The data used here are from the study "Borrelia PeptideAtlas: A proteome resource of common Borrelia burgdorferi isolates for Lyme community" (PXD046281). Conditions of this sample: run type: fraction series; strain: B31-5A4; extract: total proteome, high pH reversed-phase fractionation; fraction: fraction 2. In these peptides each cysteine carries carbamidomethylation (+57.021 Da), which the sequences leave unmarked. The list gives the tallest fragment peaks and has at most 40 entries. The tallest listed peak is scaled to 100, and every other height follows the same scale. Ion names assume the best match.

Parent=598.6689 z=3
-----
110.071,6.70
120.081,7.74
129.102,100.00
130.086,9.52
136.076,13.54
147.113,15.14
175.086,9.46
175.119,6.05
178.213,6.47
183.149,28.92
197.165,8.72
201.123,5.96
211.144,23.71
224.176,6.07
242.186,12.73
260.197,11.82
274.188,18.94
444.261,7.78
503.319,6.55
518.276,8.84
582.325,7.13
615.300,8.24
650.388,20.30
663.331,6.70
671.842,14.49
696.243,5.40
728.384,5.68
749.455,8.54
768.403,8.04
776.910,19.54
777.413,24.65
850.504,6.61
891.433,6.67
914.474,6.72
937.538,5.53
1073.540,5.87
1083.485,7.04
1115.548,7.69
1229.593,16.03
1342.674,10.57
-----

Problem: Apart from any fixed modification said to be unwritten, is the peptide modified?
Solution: Yes (oxidation on W13).

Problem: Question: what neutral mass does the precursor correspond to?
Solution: The m/z less the proton mass (1.00728), all multiplied by 3, is 1792.985 Da.

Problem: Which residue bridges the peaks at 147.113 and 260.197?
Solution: The spacing comes out at 113.084. That corresponds to leucine or isoleucine (L/I), residue mass 113.084.

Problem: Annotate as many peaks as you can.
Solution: 147.113 y1+ +K, 260.197 y2+ +I, 777.413 y6+, 914.474 y7+ +H, 1115.548 y9+ +SN, 1229.593 y10+ +N, 615.300 y10++, 1342.674 y11+ +I, 671.842 y11++, 728.384 y12++ +I, 776.910 y13++ +P, 518.276 y13+++, 242.186 b2+ +KL, 129.102 y1-H2O+, 130.086 y1-NH3+, 444.261 y3-H2O+, 663.331 y11-NH3++, 768.403 y13-NH3++, 224.176 b2-H2O+, 749.455 b7-NH3+, 110.071 immonium H

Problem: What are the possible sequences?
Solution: KLPIINSNHDVTW(ox)IK
Match probability: 99%